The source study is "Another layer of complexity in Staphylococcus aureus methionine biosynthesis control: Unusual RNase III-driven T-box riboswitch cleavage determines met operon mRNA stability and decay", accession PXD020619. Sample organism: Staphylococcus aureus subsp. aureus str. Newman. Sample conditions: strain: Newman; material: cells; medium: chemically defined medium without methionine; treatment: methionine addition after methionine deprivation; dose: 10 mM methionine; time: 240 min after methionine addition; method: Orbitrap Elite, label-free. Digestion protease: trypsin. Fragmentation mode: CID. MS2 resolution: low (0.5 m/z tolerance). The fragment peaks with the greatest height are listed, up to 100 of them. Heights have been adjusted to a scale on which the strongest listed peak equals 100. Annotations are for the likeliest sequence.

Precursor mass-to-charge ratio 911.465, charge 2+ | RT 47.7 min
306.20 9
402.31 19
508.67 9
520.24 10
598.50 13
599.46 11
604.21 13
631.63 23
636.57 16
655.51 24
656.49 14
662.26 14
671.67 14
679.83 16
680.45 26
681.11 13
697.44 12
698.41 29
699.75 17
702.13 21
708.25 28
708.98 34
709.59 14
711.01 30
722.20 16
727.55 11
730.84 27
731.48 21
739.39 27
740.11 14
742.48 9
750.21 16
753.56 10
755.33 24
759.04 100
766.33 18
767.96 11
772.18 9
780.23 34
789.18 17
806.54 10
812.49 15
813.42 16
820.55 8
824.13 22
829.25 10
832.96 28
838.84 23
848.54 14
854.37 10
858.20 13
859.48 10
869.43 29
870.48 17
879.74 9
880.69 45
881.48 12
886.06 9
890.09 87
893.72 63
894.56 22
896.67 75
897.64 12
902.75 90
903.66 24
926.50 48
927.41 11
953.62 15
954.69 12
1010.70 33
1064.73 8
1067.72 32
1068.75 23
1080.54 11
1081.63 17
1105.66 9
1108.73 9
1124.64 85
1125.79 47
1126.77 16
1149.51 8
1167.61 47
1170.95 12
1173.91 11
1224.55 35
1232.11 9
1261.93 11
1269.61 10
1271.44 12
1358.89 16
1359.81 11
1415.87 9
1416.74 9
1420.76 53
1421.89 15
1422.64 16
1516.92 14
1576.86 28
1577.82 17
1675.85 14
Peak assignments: 306.20 -> b2; 402.31 -> y4; 598.50 -> y6; 631.63 -> y15++; 655.51 -> y7; 698.41 -> b6; 742.48 -> y8; 755.33 -> b7; 759.04 -> y18++; 812.49 -> b8; 869.43 -> b9; 870.48 -> b9 M+1; 896.67 -> y10; 897.64 -> y10 M+1; 902.75 -> p-H2O++; 926.50 -> b10; 927.41 -> b10 M+1; 953.62 -> y11; 1010.70 -> y12; 1067.72 -> y13; 1068.75 -> y13 M+1; 1080.54 -> b12; 1124.64 -> y14; 1125.79 -> y14 M+1; 1149.51 -> b13-H2O; 1167.61 -> b13; 1224.55 -> b14; 1358.89 -> y16; 1359.81 -> y16 M+1; 1415.87 -> y17; 1416.74 -> y17 M+1; 1420.76 -> b16; 1421.89 -> b16 M+1; 1516.92 -> y18; 1576.86 -> b18; 1577.82 -> b18 M+1; 1675.85 -> b19
Sequence: [+57.0215]-TFTGPHGGGGPGSGPVGVVK
Confidence: low, 60%
Runners-up: -
Neutral mass: 1820.915 Da